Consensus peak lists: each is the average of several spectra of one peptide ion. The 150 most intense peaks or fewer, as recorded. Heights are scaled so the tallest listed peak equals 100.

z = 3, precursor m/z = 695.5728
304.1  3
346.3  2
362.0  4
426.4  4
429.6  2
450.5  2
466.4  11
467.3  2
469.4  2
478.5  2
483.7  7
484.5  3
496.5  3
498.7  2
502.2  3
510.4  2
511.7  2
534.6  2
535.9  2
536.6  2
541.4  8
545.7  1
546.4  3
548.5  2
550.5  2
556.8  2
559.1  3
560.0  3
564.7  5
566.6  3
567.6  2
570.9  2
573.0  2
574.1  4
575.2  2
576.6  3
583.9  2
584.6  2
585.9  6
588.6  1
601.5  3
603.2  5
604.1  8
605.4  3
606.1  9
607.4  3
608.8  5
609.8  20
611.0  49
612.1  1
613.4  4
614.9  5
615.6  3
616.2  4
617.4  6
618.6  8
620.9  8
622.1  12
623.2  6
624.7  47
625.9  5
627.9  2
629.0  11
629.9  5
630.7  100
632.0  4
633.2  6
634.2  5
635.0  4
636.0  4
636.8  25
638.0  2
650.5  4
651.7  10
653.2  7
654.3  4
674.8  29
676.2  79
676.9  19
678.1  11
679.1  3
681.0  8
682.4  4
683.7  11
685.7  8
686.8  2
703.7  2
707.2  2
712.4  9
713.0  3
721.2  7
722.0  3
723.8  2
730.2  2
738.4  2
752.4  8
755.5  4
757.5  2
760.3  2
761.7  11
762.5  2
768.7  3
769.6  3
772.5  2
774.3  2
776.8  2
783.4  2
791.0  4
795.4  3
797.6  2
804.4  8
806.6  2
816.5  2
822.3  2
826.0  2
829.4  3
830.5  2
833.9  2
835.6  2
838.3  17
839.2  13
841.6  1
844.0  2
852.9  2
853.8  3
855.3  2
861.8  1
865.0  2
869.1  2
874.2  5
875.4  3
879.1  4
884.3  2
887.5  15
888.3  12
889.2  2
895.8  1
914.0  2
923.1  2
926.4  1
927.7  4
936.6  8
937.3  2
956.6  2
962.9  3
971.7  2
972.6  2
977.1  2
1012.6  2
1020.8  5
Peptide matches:
  [Dimethyl]-NAPS[Phospho]S[Phospho]DDEDDEDRM[Oxidation]EK[Dimethyl] 90%
Modifications: dimethylation on the N-terminus, phosphorylation on S4, phosphorylation on S5, oxidation on M14 and dimethylation on K16
Monoisotopic mass: 2083.6967 Da
Intensity explained: 9%
Bond coverage: 4 of 15
Protein match: Nucleolar complex-associated protein 2 (NOC2, Q9ZPV5)
Protein's organism: Arabidopsis thaliana
Ion assignments: y8²⁺ at 541.4 | y9²⁺ +E at 606.1 | y12²⁺ +S[Phospho]DD at 804.4 | y14²⁺ +PS[Phospho] at 936.6 | y14³⁺ at 624.7

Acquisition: Biological source: Arabidopsis thaliana. Peptides were fragmented with CID. Fragment masses are of low resolution, good to about 0.5 m/z.